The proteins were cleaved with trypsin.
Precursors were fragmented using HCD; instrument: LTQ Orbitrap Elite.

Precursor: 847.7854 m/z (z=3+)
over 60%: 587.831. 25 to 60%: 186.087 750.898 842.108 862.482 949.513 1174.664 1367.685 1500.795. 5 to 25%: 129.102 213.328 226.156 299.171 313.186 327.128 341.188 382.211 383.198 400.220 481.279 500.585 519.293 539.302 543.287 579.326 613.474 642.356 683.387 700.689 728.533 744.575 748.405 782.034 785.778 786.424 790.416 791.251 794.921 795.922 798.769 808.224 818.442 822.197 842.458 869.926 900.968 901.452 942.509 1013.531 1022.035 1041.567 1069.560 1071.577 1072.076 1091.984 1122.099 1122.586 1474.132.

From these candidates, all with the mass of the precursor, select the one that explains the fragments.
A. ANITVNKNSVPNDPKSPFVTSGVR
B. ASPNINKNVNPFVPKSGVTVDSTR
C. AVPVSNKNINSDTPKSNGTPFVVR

ANITVNKNSVPNDPKSPFVTSGVR, option A.

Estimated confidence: high, 99%
Fragment annotation: {"186.087": "b2", "226.156": "internal-PK", "299.171": "b3", "313.186": "internal-PKS", "327.128": "internal-PND", "382.211": "b4-18", "383.198": "b4-17", "400.220": "b4", "481.279": "b5-18", "519.293": "y5", "539.302": "y10^2", "579.326": "y11-17^2", "587.831": "y11^2", "748.405": "y7-17", "750.898": "y14^2", "842.108": "parent-17^3", "862.482": "y8", "900.968": "y17^2", "942.509": "b9", "949.513": "y9", "1013.531": "y19-17^2", "1022.035": "y19^2", "1041.567": "b10", "1071.577": "y20^2", "1072.076": "y20^2 M+1", "1122.099": "y21^2", "1174.664": "y11", "1367.685": "b13", "1500.795": "y14"}